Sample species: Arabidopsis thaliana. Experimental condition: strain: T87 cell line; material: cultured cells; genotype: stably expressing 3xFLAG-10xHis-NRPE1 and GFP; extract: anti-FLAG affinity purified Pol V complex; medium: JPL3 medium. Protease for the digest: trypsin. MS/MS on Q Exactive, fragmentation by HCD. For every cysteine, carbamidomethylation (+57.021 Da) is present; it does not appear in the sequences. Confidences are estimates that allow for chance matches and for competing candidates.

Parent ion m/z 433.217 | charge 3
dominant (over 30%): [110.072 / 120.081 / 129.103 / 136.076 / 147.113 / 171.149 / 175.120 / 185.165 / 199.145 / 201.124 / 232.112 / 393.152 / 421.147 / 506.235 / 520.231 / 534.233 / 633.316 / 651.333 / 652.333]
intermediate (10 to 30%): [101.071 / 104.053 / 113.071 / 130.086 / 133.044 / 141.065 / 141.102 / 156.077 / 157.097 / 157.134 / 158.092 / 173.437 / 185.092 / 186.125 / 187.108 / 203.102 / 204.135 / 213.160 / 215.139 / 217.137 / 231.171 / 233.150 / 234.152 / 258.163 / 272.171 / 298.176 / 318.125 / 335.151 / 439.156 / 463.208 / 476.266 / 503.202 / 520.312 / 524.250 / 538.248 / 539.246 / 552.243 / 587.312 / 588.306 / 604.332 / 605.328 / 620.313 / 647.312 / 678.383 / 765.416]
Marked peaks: y1 +R at 175.120, y2 +C at 335.151, y3 +Q at 463.208, y3^2+ at 232.112, y4 +G at 520.231, y5 +I at 633.316, b4 at 439.156, b5 +I at 552.243, y1-NH3 at 158.092, y2-NH3 at 318.125, y4-NH3 at 503.202, b4-H2O at 421.147, b5-H2O at 534.233, b6-H2O at 647.312, a5 at 524.250, imm(Q) at 101.071, imm(H) at 110.072, imm(C(cam)) at 133.044
Rank 1: EGDHIIIGQCR
Confidence: uncertain
Competing matches: EGDHLIIGQCR (uncertain)